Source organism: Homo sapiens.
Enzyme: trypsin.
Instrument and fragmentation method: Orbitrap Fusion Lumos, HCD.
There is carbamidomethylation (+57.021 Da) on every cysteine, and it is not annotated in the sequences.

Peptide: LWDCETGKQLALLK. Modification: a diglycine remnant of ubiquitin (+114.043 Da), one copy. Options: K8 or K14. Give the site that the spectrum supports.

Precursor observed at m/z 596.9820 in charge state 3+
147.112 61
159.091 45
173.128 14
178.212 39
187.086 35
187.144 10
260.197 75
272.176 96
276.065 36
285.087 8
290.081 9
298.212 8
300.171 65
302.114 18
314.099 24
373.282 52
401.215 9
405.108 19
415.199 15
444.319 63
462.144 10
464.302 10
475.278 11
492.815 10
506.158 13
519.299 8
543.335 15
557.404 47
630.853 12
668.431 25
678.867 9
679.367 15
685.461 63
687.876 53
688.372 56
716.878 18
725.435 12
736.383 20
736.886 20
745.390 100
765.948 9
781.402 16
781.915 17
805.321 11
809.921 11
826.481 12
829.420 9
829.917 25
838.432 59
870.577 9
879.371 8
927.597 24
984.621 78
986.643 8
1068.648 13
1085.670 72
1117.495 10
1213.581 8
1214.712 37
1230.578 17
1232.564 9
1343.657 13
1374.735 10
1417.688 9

When tested against y2 at 260.197, y4 at 444.319 and y6 at 685.461, the placement at K8 holds and the placement at K14 does not. Answer: K8 (LWDCETGK[+114.0429]QLALLK).

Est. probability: 99%
Ions assigned:
147.112	y1
159.091	Imm-W
187.144	y3++
260.197	y2
272.176	a2
276.065	int(DC)
290.081	int(CE)
298.212	int(LAL)
300.171	b2
302.114	int(WD)
373.282	y3
401.215	int(TGK[+114.0429])
405.108	int(DCE)
415.199	b3
444.319	y4
462.144	int(WDC)
464.302	y7++
492.815	y8++
506.158	int(DCET)
543.335	y9++
557.404	y5
668.431	y6-NH3
678.867	y11-H2O++
679.367	y11-NH3++
685.461	y6
687.876	y11++
688.372	y11++ M+1
736.383	y12-H2O++
736.886	y12-H2O++ M+1
745.390	y12++
805.321	b6
829.420	y13-H2O++
829.917	y13-NH3++
838.432	y13++
927.597	y7
984.621	y8
1068.648	y9-NH3
1085.670	y9
1214.712	y10
1374.735	y11